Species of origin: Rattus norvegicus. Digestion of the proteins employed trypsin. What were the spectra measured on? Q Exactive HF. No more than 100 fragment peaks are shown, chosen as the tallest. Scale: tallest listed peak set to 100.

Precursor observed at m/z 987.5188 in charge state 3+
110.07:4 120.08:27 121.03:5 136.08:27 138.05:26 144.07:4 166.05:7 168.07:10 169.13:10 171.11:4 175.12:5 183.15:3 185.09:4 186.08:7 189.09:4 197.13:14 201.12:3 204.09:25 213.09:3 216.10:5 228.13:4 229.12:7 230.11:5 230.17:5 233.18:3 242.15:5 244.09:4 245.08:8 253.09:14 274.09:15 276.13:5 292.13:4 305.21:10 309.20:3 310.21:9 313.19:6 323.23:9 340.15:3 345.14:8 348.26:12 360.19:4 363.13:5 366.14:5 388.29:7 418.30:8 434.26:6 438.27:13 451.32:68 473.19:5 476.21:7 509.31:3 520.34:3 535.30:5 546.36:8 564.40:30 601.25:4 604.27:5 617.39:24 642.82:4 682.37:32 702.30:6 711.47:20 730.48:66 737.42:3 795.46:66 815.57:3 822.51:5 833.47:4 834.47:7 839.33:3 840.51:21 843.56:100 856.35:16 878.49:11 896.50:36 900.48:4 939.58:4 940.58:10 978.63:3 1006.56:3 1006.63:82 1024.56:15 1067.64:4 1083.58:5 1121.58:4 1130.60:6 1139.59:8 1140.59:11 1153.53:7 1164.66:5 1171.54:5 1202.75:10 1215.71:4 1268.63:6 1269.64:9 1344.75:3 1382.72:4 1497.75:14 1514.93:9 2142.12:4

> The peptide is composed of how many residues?
Peptide length = 23 residues.

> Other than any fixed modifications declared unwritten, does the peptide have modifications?
Yes, it bears a TMTpro tag on the N-terminus and oxidation on M23.

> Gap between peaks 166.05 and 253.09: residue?
The two peaks differ by 87.04; this matches serine (S), residue mass 87.03.

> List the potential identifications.
[+304.2071]-LQALIYPVLQALDFNTPSYQQSM[+15.9949] [almost certain, 99%]

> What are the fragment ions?
120.08: imm. F; 136.08: imm. Y; 166.05: y1; 189.09: y2-CH4SO; 253.09: y2; 305.21: intact tag; 310.21: internal PVL; 313.19: internal QAL; 360.19: internal YPV; 363.13: y3-H2O; 418.30: b1; 438.27: internal PVLQ; 476.21: internal PSYQ; 509.31: internal PVLQA; 546.36: b2; 604.27: internal PSYQQ; 617.39: b3; 730.48: b4; 815.57: a5; 839.33: y7-NH3; 843.56: b5; 856.35: y7; 978.63: a6; 1006.63: b6; 1202.75: b8; 1514.93: b11

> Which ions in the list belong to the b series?
b1, b2, b3, b4, b5, b6, b8 and b11.

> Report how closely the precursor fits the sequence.
From the calculated m/z, 987.5181, an error of +0.7 ppm follows.